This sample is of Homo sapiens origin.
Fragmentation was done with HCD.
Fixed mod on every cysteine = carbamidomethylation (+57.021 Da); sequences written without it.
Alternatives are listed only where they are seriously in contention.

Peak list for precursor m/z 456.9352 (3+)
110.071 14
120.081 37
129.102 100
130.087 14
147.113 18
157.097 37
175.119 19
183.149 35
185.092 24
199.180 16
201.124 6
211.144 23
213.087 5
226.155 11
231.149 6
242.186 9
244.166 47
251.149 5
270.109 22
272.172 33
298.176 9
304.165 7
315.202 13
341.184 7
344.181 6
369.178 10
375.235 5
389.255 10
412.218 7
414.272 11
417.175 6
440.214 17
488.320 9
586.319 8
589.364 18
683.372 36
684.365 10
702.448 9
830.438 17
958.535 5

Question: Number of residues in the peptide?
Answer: The peptide is 13 residues long.

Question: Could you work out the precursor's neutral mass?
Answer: 1367.784 Da [(m/z − 1.00728) × 3].

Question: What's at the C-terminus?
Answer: Residue: lysine (K).

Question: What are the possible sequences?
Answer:
1) SPIIKFPGDVAPK 0.99

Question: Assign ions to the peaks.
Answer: 120.081 is imm(F), 129.102 is y1-H2O, 130.087 is y1-NH3, 147.113 is y1, 157.097 is a2, 185.092 is b2, 226.155 is y2-H2O, 244.166 is y2, 270.109 is internal-PGD, 298.176 is b3, 315.202 is y3, 369.178 is internal-PGDV, 389.255 is internal-IKF, 414.272 is y4, 417.175 is internal-FPGD, 440.214 is internal-PGDVA, 586.319 is y6, 683.372 is y7, 830.438 is y8, 958.535 is y9

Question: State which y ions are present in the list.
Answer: y1, y2, y3, y4, y6, y7, y8 and y9.

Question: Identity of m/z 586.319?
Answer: That's y6 at m/z 586.319, in other words the last 6 residues (GDVAPK), charge 1+.

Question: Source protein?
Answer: 72 kDa type IV collagenase (MMP2, P08253), residues 32 to 44.